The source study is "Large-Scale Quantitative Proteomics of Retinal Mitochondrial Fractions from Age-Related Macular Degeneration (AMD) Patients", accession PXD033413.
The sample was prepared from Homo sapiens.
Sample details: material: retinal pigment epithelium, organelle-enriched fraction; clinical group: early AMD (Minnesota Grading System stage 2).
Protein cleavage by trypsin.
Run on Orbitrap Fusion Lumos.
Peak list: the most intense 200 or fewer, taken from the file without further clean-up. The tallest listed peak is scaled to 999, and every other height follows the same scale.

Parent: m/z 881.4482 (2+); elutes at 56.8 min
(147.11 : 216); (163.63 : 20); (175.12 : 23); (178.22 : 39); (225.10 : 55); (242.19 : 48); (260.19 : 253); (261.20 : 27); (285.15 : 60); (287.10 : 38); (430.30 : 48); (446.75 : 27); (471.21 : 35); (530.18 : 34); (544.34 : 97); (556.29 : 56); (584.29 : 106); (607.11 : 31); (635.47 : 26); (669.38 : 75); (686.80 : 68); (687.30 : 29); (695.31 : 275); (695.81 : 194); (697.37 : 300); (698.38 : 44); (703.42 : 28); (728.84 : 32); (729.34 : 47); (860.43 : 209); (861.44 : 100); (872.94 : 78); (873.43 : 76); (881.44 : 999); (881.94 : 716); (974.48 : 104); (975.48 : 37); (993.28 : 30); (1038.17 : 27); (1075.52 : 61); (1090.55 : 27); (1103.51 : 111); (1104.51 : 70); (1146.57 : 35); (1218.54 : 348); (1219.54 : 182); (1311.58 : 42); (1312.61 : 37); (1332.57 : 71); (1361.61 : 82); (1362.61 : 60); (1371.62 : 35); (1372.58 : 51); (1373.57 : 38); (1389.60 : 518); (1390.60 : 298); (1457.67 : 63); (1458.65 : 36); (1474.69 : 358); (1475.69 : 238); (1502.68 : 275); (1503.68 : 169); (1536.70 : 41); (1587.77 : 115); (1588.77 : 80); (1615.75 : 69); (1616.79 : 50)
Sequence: RGPC[Carbamidomethyl]IIYNEDNGIIK
Match confidence: 0.99
Modified residues: carbamidomethylation on C4
Molecular formula: C76H124N22O24S
Error: -3.5 ppm
Bond coverage: 11 of 14
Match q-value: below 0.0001
Protein: Large ribosomal subunit protein uL4 (RPL4, P36578)
Protein positions: 205-219
Measured neutral mass: 1760.882 Da
Order not shown by the fragments: R1-C4
Assignments: y1 147.11, y2-H2O 242.19, y2 260.19, y2 M+1 261.20, int NGI 285.15, int DNG 287.10, y4 430.30, b4 471.21, y5 544.34, a5 556.29, b5 584.29, a6 669.38, b12-NH3 2+ 686.80, b12-NH3 2+ M+1 687.30, b12 2+ 695.31, b12 2+ M+1 695.81, b6 697.37, b6 M+1 698.38, b7 860.43, b7 M+1 861.44, precursor-NH3 2+ 872.94, precursor 2+ 881.44, precursor 2+ M+1 881.94, b8 974.48, b8 M+1 975.48, b9 1103.51, b9 M+1 1104.51, b10 1218.54, b10 M+1 1219.54, b11 1332.57, a12 1361.61, a12 M+1 1362.61, b12-H2O 1371.62, b12-NH3 1372.58, b12-NH3 M+1 1373.57, b12 1389.60, b12 M+1 1390.60, a13 1474.69, a13 M+1 1475.69, b13 1502.68, b13 M+1 1503.68, y14-H2O 1587.77, y14-H2O M+1 1588.77, b14 1615.75